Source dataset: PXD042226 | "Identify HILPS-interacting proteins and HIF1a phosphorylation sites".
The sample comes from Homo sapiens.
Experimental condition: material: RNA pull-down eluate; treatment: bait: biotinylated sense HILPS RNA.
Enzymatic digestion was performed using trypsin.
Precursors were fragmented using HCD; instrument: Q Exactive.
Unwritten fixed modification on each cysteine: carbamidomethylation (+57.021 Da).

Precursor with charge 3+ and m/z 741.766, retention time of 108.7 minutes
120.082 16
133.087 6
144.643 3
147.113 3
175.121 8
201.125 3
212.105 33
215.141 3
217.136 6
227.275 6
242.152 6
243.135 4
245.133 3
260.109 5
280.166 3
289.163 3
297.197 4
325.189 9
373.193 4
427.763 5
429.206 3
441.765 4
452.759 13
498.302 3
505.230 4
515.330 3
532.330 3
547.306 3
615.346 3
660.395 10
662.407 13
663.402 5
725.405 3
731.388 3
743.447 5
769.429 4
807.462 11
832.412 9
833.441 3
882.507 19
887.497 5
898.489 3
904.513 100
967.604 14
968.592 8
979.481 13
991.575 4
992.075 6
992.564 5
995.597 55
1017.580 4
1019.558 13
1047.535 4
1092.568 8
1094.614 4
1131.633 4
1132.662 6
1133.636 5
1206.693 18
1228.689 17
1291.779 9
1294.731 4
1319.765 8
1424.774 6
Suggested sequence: LQELRELIPNIPFQMLLR (99%)
PTMs: none | Monoisotopic mass: 2222.2609 Da | Precursor neutral mass: 2222.276 Da
Assigned peaks: 120.082 (F immonium), 175.121 (y1), 212.105 (PN internal), 215.141 (EL-CO internal), 217.136 (PF-CO internal), 242.152 (b2), 243.135 (EL internal), 245.133 (PF internal), 260.109 (QM internal), 325.189 (IPN internal), 373.193 (QML internal), 441.765 (b7^2), 452.759 (y7^2), 498.302 (b8^2), 532.330 (y4), 660.395 (y5), 769.429 (b6), 807.462 (y6), 882.507 (b7), 887.497 (y7-NH3), 904.513 (y7), 967.604 (a8), 991.575 (y16^2), 992.075 (y16^2 isotope), 995.597 (b8), 1017.580 (y8), 1131.633 (y9), 1206.693 (b10), 1228.689 (y10), 1291.779 (a11), 1319.765 (b11)